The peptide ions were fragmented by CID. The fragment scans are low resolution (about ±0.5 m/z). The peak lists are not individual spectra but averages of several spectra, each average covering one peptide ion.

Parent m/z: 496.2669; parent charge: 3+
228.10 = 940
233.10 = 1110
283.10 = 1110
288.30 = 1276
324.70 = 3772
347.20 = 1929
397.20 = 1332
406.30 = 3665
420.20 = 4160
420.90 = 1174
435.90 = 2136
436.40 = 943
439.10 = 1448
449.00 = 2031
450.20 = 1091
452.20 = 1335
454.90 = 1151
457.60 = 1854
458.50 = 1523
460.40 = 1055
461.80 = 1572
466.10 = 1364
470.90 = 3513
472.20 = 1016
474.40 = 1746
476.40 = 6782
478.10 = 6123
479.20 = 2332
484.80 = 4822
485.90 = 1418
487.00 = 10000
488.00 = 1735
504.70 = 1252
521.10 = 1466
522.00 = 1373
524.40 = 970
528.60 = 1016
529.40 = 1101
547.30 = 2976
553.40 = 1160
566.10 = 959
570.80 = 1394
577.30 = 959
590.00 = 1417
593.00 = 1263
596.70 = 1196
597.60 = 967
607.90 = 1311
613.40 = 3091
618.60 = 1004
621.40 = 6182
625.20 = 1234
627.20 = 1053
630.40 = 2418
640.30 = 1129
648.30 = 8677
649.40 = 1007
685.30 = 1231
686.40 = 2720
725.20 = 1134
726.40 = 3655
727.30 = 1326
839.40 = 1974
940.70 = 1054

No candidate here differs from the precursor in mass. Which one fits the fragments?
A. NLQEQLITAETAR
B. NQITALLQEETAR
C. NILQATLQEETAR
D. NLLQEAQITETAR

Chosen: A (NLQEQLITAETAR). The b and y ion matches total 14 for A, 6 for B, 6 for C and 6 for D.

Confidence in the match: high, 99%
Fragment assignments: 648.30 -> y6, 476.40 -> y4, 621.40 -> b11^2+, 420.20 -> b7^2+, 324.70 -> y6^2+, 726.40 -> b6, 470.90 -> b8^2+, 613.40 -> b5, 547.30 -> y5, 839.40 -> b7, 347.20 -> y3, 570.80 -> b10^2+, 727.30 -> b6 iso1, 649.40 -> y6 iso1, 228.10 -> b2